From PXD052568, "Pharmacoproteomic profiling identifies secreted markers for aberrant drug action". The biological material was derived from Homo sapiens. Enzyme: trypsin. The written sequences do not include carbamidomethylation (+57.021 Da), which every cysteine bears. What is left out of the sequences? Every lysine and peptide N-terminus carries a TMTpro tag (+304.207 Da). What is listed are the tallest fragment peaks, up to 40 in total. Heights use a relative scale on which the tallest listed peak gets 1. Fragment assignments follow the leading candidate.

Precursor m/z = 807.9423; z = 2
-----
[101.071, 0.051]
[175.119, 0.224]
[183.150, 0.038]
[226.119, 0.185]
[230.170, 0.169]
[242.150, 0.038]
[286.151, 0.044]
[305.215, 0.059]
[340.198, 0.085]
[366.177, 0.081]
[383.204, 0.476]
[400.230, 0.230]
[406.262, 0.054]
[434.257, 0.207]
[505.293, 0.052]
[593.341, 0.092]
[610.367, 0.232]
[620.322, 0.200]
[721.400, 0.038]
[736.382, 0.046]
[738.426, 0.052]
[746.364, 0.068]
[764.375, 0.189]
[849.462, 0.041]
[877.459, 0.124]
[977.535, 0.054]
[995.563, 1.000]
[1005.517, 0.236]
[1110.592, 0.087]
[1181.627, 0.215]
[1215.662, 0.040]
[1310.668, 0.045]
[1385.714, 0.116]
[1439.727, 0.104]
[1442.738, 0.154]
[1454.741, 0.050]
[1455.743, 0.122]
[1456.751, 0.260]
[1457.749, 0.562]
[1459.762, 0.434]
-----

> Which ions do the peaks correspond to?
175.119 y(1), 400.230 y(3), 610.367 y(5), 738.426 y(6), 995.563 y(9), 1110.592 y(10), 1181.627 y(11), 434.257 b(1), 505.293 b(2), 620.322 b(3), 764.375 b(5), 877.459 b(6), 1005.517 b(7), 1215.662 b(9), 286.151 y(2)-NH3, 383.204 y(3)-NH3, 593.341 y(5)-NH3, 721.400 y(6)-NH3, 746.364 b(5)-H2O, 406.262 a(1), 736.382 a(5), 849.462 a(6), 226.119 int(QP), 242.150 int(LQ), 101.071 immonium Q, 305.215 cleaved tag

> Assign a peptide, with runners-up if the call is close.
EADGSLQPLPQR
Confidence in the match: 0.99